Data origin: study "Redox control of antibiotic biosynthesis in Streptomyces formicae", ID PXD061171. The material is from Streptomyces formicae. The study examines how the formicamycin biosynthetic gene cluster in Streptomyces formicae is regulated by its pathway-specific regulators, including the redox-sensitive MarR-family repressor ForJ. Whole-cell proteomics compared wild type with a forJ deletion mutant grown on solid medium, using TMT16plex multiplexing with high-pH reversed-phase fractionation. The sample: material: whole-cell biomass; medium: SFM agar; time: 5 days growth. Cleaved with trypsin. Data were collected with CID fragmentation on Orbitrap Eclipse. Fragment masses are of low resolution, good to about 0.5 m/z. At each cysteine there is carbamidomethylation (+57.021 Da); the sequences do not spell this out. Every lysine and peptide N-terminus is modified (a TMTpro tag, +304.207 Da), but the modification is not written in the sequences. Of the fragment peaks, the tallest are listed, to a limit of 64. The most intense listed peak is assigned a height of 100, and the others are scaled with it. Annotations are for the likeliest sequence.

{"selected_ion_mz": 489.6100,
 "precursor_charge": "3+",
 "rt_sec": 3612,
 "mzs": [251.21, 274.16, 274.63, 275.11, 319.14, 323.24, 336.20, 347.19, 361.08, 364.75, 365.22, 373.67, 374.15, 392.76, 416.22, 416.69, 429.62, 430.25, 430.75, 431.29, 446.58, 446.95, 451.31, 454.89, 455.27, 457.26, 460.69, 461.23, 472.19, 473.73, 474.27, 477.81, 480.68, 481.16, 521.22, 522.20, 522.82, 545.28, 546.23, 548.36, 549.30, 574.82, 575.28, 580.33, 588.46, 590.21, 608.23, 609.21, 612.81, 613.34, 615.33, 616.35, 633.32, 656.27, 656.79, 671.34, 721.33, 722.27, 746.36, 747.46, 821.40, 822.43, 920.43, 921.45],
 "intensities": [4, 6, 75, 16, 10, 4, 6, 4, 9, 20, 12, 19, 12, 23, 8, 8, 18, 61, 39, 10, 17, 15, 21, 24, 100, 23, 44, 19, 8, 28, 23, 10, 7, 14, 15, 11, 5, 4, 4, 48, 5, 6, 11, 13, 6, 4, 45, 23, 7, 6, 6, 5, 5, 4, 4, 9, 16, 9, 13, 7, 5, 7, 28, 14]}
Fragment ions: 319.14 [y3 +GSR] | 521.22 [y5 +DS] | 608.23 [y6 +S] | 721.33 [y7 +I] | 361.08 [y7^2] | 461.23 [y9^2 +SI] | 633.32 [b4] | 746.36 [b5 +I] | 430.25 [b6^2 +I] | 473.73 [b7^2 +S] | 575.28 [b9^2 +DS] | 590.21 [y6-18] | 615.33 [b4-18] | 609.21 [y6 M+1] | 722.27 [y7 M+1] | 747.46 [b5 M+1]
Candidate: AAVSIISDSGSR - 90%
Modifications: only the fixed ones | Calculated mass: 1465.8061 Da | Precursor mass error: +1.4 ppm | Intensity explained: 26% | Bond coverage: 6 of 11 | Species: Streptomyces formicae | Precursor neutral mass: 1465.808 Da | Order not shown by the fragments: A1-V3, D8-S9, G10-R12